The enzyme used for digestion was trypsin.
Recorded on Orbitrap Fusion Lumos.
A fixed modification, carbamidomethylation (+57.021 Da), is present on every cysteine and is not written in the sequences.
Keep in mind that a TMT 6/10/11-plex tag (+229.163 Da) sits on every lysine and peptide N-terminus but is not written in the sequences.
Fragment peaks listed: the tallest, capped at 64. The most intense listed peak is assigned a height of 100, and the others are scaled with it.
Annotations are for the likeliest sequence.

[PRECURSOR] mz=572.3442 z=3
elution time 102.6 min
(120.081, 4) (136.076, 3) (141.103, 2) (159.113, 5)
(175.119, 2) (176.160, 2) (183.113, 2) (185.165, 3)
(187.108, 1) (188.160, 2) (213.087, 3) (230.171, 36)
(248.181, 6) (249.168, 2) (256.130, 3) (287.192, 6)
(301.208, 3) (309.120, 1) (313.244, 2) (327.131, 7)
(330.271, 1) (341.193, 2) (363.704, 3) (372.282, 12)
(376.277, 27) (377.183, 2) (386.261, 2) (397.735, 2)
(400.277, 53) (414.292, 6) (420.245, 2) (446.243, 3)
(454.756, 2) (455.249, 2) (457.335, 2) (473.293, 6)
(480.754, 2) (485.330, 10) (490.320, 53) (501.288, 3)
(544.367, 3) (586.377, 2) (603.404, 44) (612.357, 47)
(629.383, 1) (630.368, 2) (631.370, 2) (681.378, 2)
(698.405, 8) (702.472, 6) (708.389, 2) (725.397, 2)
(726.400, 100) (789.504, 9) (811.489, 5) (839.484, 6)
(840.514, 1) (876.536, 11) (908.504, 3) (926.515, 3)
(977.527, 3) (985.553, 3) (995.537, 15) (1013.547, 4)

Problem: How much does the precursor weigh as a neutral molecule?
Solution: M = (m/z − 1.00728) × 3 = 1714.011 Da.

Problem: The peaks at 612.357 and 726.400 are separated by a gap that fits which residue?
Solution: The interval measures 114.043 and matches asparagine (N), residue mass 114.043.

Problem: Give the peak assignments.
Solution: y1 (376.277), y2 (490.320), y3 (603.404), y4 (702.472), y5 (789.504), y6 (876.536), b1 (287.192), b2 (400.277), b4 (612.357), b5 (726.400), b6 (839.484), b7 (926.515), b8 (1013.547), y2-17 (473.293), y3-17 (586.377), b5-18 (708.389), b7-18 (908.504), b8-18 (995.537), a2 (372.282), a5 (698.405), a6 (811.489), a8 (985.553), int SV-28 (159.113), int SV (187.108), int PD (213.087), int PDN (327.131), tag ion (230.171)

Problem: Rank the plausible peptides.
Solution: GLPDNISSVLNK
Match confidence: 99%

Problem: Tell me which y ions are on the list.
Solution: y1, y2, y3, y4, y5 and y6.

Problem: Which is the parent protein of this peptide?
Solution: UTP--glucose-1-phosphate uridylyltransferase (Ugp2, Q91ZJ5), residues 96 to 107.

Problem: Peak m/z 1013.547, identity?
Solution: Ion b8 is the peak at m/z 1013.547: the first 8 residues (GLPDNISS), charge 1+.